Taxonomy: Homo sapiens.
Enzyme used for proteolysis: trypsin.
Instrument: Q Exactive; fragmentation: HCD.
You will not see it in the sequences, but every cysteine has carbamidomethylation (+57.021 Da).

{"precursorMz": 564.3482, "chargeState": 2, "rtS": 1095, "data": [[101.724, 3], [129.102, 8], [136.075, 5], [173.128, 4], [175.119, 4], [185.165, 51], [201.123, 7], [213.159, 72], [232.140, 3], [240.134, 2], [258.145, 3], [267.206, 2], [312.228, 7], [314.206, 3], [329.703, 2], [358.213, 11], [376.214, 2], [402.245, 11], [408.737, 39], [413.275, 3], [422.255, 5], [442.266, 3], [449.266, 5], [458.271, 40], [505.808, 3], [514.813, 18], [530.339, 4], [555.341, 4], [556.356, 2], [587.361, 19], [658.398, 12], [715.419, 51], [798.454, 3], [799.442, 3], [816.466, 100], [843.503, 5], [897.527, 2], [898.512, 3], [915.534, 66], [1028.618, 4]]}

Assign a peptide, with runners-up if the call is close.
1) VLVTGAGKGIGR (confidence 99%)

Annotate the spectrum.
[(175.119, "y1"), (232.140, "y2"), (402.245, "y4"), (530.339, "y5"), (587.361, "y6"), (658.398, "y7"), (329.703, "y7(2+)"), (715.419, "y8"), (358.213, "y8(2+)"), (816.466, "y9"), (408.737, "y9(2+)"), (915.534, "y10"), (458.271, "y10(2+)"), (1028.618, "y11"), (514.813, "y11(2+)"), (213.159, "b2"), (312.228, "b3"), (413.275, "b4"), (798.454, "y9-H2O"), (799.442, "y9-NH3"), (897.527, "y10-H2O"), (898.512, "y10-NH3"), (449.266, "y10-H2O(2+)"), (505.808, "y11-H2O(2+)"), (185.165, "a2"), (555.341, "prec-H2O(2+)"), (173.128, "internal VT-CO"), (201.123, "internal VT"), (240.134, "internal VTG-H2O"), (258.145, "internal VTG"), (314.206, "internal LVT")]